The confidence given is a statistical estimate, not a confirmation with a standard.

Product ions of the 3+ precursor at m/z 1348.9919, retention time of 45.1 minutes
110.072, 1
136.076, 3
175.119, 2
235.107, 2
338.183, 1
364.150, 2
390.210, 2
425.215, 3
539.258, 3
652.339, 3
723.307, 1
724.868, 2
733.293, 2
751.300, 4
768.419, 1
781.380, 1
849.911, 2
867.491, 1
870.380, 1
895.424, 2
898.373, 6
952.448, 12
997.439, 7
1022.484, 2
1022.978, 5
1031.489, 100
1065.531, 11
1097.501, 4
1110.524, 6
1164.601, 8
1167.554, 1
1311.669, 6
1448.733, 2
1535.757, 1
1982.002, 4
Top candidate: PTRLRVEMEDWEGNLRYAEYSHFVLGNELNSYR at M+1, probability 90%
Calculated mass: 4042.9384 Da
Bonds covered: 15 of 32
Protein match: Angiopoietin-related protein 7 (ANGPTL7, O43827)
Residues: 216-248
Fragment annotation: 1031.489 y17^2+; 952.448 y8; 1065.531 y9; 1164.601 y10; 1311.669 y11; 1022.978 y17-NH3^2+; 539.258 y4; 652.339 y5; 136.076 imm Y; 425.215 y3; 175.119 y1; 895.424 y7; 1022.484 y17-H2O^2+; 364.150 int. YAE; 235.107 int. YA; 849.911 y14^2+; 1448.733 y12; 724.868 y12^2+; 1535.757 y13; 338.183 y2; 110.072 imm H; 781.380 y6

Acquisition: The sample was taken from Homo sapiens. The experiment used HCD for fragmentation.